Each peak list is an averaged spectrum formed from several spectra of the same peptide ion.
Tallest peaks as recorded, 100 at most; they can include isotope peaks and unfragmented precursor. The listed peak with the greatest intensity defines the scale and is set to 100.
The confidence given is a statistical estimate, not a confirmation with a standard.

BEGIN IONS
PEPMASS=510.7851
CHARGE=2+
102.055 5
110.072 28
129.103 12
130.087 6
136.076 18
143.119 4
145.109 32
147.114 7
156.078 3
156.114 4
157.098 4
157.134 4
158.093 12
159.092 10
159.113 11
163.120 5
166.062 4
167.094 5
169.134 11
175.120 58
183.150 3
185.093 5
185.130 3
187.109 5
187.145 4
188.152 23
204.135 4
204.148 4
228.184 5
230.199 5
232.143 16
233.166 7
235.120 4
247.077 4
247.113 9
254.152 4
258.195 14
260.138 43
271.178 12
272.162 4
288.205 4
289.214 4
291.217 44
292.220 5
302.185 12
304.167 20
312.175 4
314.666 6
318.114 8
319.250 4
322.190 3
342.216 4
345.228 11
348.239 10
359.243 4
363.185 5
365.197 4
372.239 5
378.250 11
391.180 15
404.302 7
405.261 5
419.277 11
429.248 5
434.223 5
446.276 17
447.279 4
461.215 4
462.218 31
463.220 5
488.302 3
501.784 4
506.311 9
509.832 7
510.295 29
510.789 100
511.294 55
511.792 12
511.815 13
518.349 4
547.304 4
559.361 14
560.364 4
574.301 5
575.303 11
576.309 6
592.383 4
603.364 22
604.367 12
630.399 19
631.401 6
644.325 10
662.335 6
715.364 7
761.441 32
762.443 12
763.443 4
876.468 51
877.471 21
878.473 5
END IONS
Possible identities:
1) [+144.1021]-DMAISALR (prob. 0.99)
PTMs: an iTRAQ 4-plex tag on the N-terminus
Calculated monoisotopic mass: 1019.5556 Da
Share of listed intensity explained: 49%
Bonds covered: 7 of 7
Peaks accounted for:
* 175.12 = y1
* 288.21 = y2
* 359.24 = y3
* 446.28 = y4
* 559.36 = y5
* 630.40 = y6
* 761.44 = y7
* 260.14 = b1
* 391.18 = b2
* 462.22 = b3
* 575.30 = b4
* 662.34 = b5
* 158.09 = y1-NH3
* 271.18 = y2-NH3
* 342.22 = y3-NH3
* 429.25 = y4-NH3
* 644.33 = b5-H2O
* 715.36 = b6-H2O
* 232.14 = a1
* 363.19 = a2
* 434.22 = a3
* 547.30 = a4
* 501.78 = precursor-H2O²⁺
* 510.79 = precursor²⁺
* 254.15 = internal AIS-H2O
* 272.16 = internal AIS
* 145.11 = cleaved tag
* 447.28 = y4+i
* 463.22 = b3+i
* 511.29 = precursor²⁺+i
* 511.79 = precursor²⁺+2i
* 560.36 = y5+i
* 576.31 = b4+i
* 631.40 = y6+i
* 762.44 = y7+i
* 763.44 = y7+2i

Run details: Sample organism: Plasmodium falciparum. Spectra were acquired by HCD fragmentation.